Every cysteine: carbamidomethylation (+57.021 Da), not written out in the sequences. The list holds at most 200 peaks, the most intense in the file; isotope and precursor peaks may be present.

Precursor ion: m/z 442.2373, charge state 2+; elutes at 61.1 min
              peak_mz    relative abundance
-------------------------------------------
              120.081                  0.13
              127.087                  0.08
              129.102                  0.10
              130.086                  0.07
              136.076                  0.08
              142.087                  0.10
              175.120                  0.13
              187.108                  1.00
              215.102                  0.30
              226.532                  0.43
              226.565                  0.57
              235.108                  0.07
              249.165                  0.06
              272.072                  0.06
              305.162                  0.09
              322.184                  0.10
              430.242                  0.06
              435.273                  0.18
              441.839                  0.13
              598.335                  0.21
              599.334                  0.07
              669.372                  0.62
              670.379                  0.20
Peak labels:
175.120,y1 +R
322.184,y2 +F
435.273,y3 +I
598.335,y4 +Y
669.372,y5 +A
215.102,b2 +DV
305.162,y2-NH3
187.108,a2
235.108,internal AY
120.081,immonium F
136.076,immonium Y
599.334,y4 iso1
670.379,y5 iso1
Top hit: DVAYIFR [0.99]
PTMs: none
Formula: C42H62N10O11
Theoretical neutral mass: 882.4600 Da
Mass error: +0.1 ppm
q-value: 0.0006
Residues the ladder does not order: D1-V2

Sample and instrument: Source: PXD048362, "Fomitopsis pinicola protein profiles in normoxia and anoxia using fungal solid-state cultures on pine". Biological source: Fomitopsis pinicola. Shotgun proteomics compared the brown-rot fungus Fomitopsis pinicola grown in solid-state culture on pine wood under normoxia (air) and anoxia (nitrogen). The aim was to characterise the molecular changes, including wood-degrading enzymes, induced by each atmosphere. For digestion, trypsin was used. Instrument = Orbitrap Exploris 480.